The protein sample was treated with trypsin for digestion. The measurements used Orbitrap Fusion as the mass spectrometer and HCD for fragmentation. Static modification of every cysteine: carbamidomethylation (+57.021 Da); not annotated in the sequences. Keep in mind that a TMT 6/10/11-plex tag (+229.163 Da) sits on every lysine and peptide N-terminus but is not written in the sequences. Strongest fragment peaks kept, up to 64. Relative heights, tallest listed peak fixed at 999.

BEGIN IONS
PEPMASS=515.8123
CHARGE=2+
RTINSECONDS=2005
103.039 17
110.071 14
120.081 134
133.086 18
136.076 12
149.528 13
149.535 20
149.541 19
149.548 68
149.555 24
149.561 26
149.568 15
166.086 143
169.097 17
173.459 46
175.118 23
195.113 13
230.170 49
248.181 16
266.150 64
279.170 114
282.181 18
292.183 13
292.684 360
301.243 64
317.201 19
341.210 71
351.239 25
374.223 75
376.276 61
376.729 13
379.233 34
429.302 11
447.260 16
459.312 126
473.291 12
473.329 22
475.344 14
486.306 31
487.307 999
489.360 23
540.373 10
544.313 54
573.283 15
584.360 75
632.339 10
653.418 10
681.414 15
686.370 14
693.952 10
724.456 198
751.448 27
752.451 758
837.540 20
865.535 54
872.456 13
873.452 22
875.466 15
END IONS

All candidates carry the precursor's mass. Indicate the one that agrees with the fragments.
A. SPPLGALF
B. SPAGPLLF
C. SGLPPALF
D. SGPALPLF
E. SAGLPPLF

C, SGLPPALF.

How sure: very strong
Identified fragments:
166.086 → y1 +F
279.170 → y2 +L
447.260 → y4 +PA
544.313 → y5 +P
317.201 → b1 +S
374.223 → b2 +G
487.307 → b3 +L
584.360 → b4 +P
681.414 → b5 +P
752.451 → b6 +A
865.535 → b7 +L
459.312 → a3
653.418 → a5
724.456 → a6
837.540 → a7
169.097 → PA internal
195.113 → PP internal
266.150 → PPA internal
282.181 → PAL internal
379.233 → LPPA internal
120.081 → Imm-F
230.170 → tag ion